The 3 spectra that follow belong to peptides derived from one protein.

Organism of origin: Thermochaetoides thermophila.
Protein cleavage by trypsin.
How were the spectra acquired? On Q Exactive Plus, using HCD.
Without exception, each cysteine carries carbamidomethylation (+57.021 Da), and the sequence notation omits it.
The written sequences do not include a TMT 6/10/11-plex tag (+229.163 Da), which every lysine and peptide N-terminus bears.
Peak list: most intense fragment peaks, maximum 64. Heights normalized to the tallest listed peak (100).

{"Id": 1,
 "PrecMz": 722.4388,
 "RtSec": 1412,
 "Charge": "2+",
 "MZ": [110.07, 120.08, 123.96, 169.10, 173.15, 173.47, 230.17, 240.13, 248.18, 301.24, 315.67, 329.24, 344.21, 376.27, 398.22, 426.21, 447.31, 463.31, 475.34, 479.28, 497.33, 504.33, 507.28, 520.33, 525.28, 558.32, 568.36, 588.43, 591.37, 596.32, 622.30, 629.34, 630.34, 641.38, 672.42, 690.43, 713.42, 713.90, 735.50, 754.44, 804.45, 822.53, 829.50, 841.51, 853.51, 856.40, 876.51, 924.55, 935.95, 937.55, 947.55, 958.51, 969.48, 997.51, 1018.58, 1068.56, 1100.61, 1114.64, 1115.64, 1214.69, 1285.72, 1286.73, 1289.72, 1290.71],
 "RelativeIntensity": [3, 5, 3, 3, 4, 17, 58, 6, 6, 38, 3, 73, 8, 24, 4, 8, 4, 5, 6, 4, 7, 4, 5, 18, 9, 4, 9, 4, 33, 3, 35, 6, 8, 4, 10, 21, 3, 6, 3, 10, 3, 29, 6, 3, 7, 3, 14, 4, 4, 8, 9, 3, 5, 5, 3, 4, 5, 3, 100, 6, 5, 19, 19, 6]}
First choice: VPAAWVAGSK, 0.99
Annotation: 169.10 is PA internal, 230.17 is cleaved tag, 240.13 is PAA internal, 301.24 is a1, 329.24 is b1, 376.27 is y1, 426.21 is PAAW internal, 463.31 is y2, 497.33 is b3, 520.33 is y3, 525.28 is PAAWV internal, 558.32 is y9++, 568.36 is b4, 591.37 is y4, 596.32 is PAAWVA internal, 672.42 is y5-H2O, 690.43 is y5, 754.44 is b5, 853.51 is b6, 876.51 is y6, 924.55 is b7, 947.55 is y7, 1018.58 is y8, 1115.64 is y9

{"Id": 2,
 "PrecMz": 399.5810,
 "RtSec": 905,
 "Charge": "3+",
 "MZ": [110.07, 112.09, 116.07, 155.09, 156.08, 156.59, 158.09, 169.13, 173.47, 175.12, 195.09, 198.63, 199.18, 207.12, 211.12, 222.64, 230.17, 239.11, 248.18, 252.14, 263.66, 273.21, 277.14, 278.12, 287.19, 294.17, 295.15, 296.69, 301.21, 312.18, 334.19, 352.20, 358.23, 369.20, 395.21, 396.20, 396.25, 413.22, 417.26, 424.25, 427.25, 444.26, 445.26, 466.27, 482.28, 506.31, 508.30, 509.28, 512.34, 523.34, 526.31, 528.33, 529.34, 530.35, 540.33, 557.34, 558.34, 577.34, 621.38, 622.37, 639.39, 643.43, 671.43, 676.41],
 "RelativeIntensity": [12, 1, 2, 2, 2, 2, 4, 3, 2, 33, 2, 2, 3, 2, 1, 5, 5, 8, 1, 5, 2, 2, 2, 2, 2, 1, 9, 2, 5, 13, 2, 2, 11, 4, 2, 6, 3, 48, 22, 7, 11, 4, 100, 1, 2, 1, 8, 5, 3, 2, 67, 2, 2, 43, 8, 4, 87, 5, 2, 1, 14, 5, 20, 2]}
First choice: AGSLILTHR, 0.99
Annotation: 110.07 is H immonium, 112.09 is R-NH3 immonium, 156.59 is y2++, 158.09 is y1-NH3, 175.12 is y1, 207.12 is y3++, 211.12 is TH-CO internal, 230.17 is cleaved tag, 239.11 is TH internal, 263.66 is y4++, 273.21 is a1, 294.17 is y2-H2O, 295.15 is y2-NH3, 301.21 is b1, 312.18 is y2, 334.19 is LTH-H2O internal, 352.20 is LTH internal, 358.23 is b2, 395.21 is y3-H2O, 396.20 is y3-NH3, 413.22 is y3, 417.26 is a3, 427.25 is b3-H2O, 445.26 is b3, 508.30 is y4-H2O, 509.28 is y4-NH3, 526.31 is y4, 530.35 is a4, 540.33 is b4-H2O, 558.34 is b4, 621.38 is y5-H2O, 622.37 is y5-NH3, 639.39 is y5, 643.43 is a5, 671.43 is b5

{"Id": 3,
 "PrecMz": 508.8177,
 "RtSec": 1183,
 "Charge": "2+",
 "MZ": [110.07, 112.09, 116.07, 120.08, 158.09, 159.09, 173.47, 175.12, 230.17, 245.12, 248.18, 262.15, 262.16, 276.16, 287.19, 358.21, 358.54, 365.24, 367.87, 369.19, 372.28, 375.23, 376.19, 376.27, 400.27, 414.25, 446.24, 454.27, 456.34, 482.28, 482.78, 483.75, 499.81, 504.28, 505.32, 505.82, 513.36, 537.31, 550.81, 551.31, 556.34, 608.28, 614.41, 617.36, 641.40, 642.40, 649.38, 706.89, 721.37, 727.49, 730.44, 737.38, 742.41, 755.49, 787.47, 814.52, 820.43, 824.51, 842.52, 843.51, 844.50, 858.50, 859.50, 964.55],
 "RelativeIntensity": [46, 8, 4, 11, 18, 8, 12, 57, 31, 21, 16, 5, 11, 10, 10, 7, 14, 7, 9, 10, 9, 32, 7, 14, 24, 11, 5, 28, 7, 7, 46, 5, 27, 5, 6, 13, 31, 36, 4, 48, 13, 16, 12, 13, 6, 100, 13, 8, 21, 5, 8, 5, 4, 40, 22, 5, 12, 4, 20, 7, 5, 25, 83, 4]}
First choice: GIIELSR, 0.99
Annotation: 112.09 is R-NH3 immonium, 158.09 is y1-NH3, 175.12 is y1, 230.17 is cleaved tag, 245.12 is y2-NH3, 262.15 is y2, 287.19 is b1, 358.21 is y3-NH3, 372.28 is a2, 375.23 is y3, 400.27 is b2, 499.81 is precursor-H2O++, 504.28 is y4, 513.36 is b3, 614.41 is a4, 617.36 is y5, 642.40 is b4, 727.49 is a5, 730.44 is y6, 755.49 is b5, 814.52 is a6, 824.51 is b6-H2O, 842.52 is b6

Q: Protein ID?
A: Long-chain-alcohol oxidase (CTHT_0018560, G0S2U9, Chaetomium thermophilum).

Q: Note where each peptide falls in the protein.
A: AGSLILTHR (138-146), VPAAWVAGSK (204-213), GIIELSR (608-614).

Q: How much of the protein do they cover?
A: 3% coverage, from 26 of 786 residues.